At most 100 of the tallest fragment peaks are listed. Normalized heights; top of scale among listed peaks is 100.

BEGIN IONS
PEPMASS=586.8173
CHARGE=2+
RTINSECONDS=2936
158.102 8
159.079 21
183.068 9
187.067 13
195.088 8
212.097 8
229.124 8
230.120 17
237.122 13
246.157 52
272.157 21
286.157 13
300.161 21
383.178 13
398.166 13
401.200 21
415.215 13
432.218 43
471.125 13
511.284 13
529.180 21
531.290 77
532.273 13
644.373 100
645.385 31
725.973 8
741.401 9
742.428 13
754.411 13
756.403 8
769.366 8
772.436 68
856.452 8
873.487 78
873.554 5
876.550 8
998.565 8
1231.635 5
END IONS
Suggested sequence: DAITQIVGEAR, almost certain
Modified residues: none
Molecular formula: C49H85N15O18
Calculated mass: 1171.6197 Da
Error: +0.3 ppm
Share of listed intensity explained: 65%
Bonds covered: 6 of 10
Peak assignments:
644.373  y6
873.487  y8
531.290  y5
772.436  y7
246.157  y2
432.218  y4
159.079  a2
272.157  a3
300.161  b3
401.200  b4
754.411  y7-H2O
741.401  b7
856.452  y8-NH3

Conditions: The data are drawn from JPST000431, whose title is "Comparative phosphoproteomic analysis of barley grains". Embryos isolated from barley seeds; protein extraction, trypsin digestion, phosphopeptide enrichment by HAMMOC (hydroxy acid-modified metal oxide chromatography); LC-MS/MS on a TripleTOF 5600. Recorded for this sample: organism: Hordeum vulgare; material: seed embryo; extract: phosphopeptide enrichment (HAMMOC). The enzyme used for digestion was trypsin. Instrument used: TripleTOF 5600.